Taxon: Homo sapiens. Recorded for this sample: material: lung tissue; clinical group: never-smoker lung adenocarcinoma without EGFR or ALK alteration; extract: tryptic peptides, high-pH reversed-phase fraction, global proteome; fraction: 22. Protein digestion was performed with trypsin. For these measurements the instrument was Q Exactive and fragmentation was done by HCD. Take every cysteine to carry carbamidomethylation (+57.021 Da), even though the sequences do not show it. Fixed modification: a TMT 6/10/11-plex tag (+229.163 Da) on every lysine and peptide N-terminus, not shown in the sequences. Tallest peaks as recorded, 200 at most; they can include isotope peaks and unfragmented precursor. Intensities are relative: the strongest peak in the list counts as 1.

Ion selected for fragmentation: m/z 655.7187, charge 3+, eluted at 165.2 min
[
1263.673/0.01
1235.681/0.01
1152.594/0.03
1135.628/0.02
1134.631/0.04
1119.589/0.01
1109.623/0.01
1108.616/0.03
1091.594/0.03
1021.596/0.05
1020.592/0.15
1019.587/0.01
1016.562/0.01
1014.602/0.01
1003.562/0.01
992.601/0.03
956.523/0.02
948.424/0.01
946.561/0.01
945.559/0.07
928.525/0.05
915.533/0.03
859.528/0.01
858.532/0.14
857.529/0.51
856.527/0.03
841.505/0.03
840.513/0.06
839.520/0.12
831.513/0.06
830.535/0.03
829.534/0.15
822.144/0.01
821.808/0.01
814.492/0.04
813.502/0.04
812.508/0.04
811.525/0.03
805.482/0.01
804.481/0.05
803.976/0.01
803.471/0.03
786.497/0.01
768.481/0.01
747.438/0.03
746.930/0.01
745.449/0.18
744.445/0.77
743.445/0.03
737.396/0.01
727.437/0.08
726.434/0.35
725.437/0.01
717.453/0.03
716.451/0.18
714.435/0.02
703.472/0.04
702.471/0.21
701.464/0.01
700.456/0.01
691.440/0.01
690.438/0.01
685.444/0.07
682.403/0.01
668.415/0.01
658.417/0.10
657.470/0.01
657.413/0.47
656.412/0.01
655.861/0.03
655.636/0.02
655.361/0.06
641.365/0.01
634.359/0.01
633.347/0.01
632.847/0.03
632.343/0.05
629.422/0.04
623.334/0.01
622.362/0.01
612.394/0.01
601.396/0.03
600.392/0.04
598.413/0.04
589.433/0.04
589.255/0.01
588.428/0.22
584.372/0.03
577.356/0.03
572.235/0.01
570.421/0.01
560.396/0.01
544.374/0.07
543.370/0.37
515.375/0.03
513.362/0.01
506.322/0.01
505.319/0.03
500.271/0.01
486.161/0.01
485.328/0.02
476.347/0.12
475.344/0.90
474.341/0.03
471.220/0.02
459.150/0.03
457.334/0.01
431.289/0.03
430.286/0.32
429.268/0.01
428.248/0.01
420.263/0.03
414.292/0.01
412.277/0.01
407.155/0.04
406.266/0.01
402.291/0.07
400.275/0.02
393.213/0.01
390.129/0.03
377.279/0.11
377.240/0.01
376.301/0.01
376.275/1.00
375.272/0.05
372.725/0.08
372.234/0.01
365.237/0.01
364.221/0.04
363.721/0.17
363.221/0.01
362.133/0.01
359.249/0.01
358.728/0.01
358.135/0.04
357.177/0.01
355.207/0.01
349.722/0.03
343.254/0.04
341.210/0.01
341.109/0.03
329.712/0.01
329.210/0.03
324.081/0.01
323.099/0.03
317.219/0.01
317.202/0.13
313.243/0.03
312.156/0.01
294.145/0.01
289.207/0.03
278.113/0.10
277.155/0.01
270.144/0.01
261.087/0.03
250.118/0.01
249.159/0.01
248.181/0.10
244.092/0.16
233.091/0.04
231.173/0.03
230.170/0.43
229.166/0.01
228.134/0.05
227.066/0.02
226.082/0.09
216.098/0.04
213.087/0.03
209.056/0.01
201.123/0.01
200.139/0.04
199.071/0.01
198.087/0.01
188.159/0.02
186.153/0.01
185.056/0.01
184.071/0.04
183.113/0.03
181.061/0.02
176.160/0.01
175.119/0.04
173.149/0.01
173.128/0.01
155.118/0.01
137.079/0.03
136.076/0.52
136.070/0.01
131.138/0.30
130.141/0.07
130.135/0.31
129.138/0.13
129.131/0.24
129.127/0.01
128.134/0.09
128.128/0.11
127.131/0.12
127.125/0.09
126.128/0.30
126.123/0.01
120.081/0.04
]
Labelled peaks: y1 +K = 376.275 | y2 +V = 475.344 | y3 +L = 588.428 | y4 +N = 702.471 | y5 +E = 831.513 | y6 +N = 945.559 | y7 +Y = 1108.616 | b1 +S = 317.202 | b2 +I = 430.286 | b3 +L = 543.370 | b4 +N = 657.413 | b5 +S = 744.445 | b6 +L = 857.529 | b7 +Y = 1020.592 | b8 +N = 1134.631 | b9 +E = 1263.673 | y1-NH3 = 359.249 | y2-H2O = 457.334 | y3-H2O = 570.421 | y4-NH3 = 685.444 | y5-H2O = 813.502 | y5-NH3 = 814.492 | y6-NH3 = 928.525 | y7-NH3 = 1091.594 | b2-H2O = 412.277 | b5-H2O = 726.434 | b6-H2O = 839.520 | b7-NH3 = 1003.562 | a1 = 289.207 | a2 = 402.291 | a3 = 515.375 | a4 = 629.422 | a5 = 716.451 | a6 = 829.534 | a7 = 992.601 | a9 = 1235.681 | SL-CO internal = 173.128 | SL-H2O internal = 183.113 | LN-CO internal = 200.139 | SL internal = 201.123 | NE-CO internal = 216.098 | NE-H2O internal = 226.082 | LN internal = 228.134 | NE internal = 244.092 | LY-CO internal = 249.159 | YN-CO internal = 250.118 | LY internal = 277.155 | YN internal = 278.113 | ENL internal = 357.177 | NEN internal = 358.135 | YNE internal = 407.155 | ILNS internal = 428.248 | NENL internal = 471.220 | immonium Y = 136.076 | intact tag = 230.170 | reporter = 126.123 | reporter = 126.128 | reporter = 127.125 | reporter = 127.131 | reporter = 128.128 | reporter = 128.134 | reporter = 129.127 | reporter = 129.131 | reporter = 129.138 | reporter = 130.135 | reporter = 130.141 | reporter = 131.138 | immonium Y+i = 137.079 | intact tag+i = 231.173 | y1+i = 377.279 | b2+i = 431.289 | y2+i = 476.347 | b3+i = 544.374 | y3+i = 589.433 | b4+i = 658.417 | y4+i = 703.472 | a5+i = 717.453 | b5-H2O+i = 727.437 | b5+i = 745.449 | a6+i = 830.535 | b6+i = 858.532 | b6+2i = 859.528 | y6+i = 946.561 | b7+i = 1021.596 | y7+i = 1109.623 | b8+i = 1135.628
Match: SILNSLYNENLVK
ID confidence: 0.99
Alternative assignments: none
Elemental formula: C83[13C]8H151N19[15N]2O26; Calculated monoisotopic mass: 1964.1348 Da; Mass error: -0.3 ppm; Backbone bonds with an ion: 12 of 12; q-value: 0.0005; Source protein: eIF5-mimic protein 2 (BZW1, Q7L1Q6); Residues: 166-178; Species: Homo sapiens; Neutral mass: 1964.134 Da; Cleavage: one end was not made by the enzyme